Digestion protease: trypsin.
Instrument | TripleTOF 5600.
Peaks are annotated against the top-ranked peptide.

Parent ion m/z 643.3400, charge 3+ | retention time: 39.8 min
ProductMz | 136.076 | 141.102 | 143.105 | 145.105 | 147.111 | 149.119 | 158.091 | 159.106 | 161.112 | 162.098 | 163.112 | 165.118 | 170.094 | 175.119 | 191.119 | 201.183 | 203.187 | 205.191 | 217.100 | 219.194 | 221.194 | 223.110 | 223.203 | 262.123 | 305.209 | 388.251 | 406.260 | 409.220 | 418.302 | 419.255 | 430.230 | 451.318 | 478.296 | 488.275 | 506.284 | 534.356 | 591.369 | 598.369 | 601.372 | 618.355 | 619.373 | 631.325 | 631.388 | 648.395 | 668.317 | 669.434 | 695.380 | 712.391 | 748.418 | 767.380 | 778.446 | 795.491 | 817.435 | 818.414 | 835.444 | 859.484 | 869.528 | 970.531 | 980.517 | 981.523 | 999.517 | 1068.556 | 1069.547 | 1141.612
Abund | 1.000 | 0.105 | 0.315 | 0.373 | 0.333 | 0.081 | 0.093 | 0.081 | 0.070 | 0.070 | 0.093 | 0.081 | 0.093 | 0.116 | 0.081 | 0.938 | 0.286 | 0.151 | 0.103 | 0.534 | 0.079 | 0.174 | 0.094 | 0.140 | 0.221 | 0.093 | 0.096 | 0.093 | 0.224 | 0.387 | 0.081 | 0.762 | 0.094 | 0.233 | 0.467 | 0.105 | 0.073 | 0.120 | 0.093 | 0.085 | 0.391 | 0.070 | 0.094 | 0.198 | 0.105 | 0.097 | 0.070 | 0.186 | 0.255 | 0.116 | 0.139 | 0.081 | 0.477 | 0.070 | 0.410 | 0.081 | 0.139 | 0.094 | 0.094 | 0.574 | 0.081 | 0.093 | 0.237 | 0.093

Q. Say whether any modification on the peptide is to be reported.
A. Yes, the peptide bears an iTRAQ 8-plex tag on the N-terminus, oxidation on M10 and an iTRAQ 8-plex tag on K11.

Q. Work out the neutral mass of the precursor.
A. Applying (m/z − 1.00728) × 3 yields 1926.998 Da.

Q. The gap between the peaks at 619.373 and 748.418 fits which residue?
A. Spacing 129.045 -> glutamate (E), residue mass 129.043.

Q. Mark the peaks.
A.
y1	451.318
y3	712.391
y4++	430.230
b1	419.255
b2	506.284
b3	619.373
b4	748.418
b5	835.444
b7	1069.547
y2-CH4SO	534.356
y3-CH4SO	648.395
y3-NH3	695.380
b2-H2O	488.275
b3-H2O	601.372
b5-H2O	817.435
b5-NH3	818.414
b6-H2O	980.517
a2	478.296
a3	591.369
imm. Y	136.076

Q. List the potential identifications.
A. [+304.2054]-NSLESYAFNM[+15.9949]K[+304.2054]
Reliability: confident